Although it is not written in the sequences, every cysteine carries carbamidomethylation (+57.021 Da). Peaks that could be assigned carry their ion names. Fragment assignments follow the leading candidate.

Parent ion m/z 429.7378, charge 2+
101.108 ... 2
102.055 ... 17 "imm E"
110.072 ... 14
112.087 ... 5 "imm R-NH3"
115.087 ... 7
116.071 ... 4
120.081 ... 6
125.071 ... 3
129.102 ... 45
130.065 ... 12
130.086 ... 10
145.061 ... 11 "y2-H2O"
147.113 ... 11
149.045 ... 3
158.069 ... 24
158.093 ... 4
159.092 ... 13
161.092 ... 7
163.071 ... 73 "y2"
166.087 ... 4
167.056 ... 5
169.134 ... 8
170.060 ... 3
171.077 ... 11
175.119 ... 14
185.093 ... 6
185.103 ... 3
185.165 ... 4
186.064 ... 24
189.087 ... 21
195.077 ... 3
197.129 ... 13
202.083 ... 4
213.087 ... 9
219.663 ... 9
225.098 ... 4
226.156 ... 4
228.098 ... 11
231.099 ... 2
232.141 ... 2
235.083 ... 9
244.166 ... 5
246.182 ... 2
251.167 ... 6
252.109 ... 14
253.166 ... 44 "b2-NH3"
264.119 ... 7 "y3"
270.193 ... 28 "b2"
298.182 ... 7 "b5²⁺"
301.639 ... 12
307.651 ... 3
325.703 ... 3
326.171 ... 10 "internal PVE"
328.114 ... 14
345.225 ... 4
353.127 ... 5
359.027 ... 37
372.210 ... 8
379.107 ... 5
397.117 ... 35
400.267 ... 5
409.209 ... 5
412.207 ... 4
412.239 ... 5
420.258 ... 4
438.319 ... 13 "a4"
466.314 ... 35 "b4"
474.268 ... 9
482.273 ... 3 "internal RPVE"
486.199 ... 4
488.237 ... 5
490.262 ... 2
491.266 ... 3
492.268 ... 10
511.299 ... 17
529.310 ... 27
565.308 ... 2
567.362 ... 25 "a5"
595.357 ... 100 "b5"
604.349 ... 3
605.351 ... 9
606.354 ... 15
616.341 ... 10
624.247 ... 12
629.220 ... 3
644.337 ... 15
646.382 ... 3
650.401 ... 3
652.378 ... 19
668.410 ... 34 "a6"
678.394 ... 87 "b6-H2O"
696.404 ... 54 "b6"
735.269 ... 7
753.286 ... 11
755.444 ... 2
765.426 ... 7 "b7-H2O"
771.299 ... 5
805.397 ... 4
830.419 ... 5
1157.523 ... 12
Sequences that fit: {"IRPVETSG": "80%"}
Observed mass: 857.461 Da

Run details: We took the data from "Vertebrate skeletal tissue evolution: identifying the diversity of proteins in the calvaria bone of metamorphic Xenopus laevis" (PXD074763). Biological source: Xenopus laevis. The study characterises the protein composition of calvaria (frontoparietal) bone from metamorphic Xenopus laevis tadpoles, to compare variation between sister proteins produced by gene duplication. Bone matrix proteins were extracted sequentially with guanidine (E1) and then EDTA (E2) and analysed by shotgun proteomics. Experimental condition: material: calvaria bone (frontoparietal); time: stage NF60 (metamorphic tadpole). Proteins were digested with trypsin. MS used: Q Exactive HF-X. Where isotope peaks gave a fragment's charge, it was converted to its singly charged m/z.